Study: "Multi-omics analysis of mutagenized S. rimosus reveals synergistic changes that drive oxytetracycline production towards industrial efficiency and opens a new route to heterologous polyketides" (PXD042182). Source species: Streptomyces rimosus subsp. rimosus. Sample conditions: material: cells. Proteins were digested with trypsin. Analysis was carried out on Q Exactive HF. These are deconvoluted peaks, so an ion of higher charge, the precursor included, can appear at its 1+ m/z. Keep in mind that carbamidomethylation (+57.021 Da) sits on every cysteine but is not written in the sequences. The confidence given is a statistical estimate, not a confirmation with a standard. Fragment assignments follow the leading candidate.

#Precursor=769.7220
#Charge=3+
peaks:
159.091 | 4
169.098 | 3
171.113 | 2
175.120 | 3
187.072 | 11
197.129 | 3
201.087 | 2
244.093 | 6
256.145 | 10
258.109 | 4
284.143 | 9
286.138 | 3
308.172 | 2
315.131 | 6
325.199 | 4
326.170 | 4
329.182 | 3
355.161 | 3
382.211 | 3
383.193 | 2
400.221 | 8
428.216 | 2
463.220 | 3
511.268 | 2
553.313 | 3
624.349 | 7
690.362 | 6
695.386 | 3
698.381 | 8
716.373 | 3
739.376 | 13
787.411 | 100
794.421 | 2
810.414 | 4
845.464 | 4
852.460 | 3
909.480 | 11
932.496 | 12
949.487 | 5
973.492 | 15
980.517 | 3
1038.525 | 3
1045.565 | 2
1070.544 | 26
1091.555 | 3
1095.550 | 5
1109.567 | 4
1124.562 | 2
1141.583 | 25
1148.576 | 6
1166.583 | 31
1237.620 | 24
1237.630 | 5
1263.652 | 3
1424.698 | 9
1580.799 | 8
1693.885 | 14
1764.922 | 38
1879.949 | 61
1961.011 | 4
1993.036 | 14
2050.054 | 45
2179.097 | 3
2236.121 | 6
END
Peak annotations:
y4	463.220
y6	690.362
y7	787.411
y8	973.492
y9	1070.544
y10	1141.583
y13	1424.698
y14	1580.799
y15	1693.885
y16	1764.922
y17	1879.949
y18	1993.036
y19	2050.054
y20	2179.097
y21	2236.121
b3	258.109
b4	315.131
b5	428.216
b10	980.517
b12	1166.583
b13	1237.620
b21^2	1109.567
y2-H2O	201.087
y10-NH3	1124.562
b12-H2O	1148.576
a5	400.221
int(PA)	169.098
int(GL)	171.113
int(GE)	187.072
int(GEG)	244.093
int(GLD)	286.138
int(RPA)	325.199
int(PADA)	355.161
W immonium	159.091
Peptide candidates:
* AGEGLDALRPADAPWPARPFEA, probability 0.99
Error: -0.1 ppm; Bonds covered: 17 of 21; Protein: ADP-ribose pyrophosphatase (nudF2, A0ABY3ZEH9); Position in protein: 187-208; Protein's organism: Streptomyces rimosus; Neutral mass: 2306.144 Da; Order not shown by the fragments: A11-D12, A17-R18, P19-E21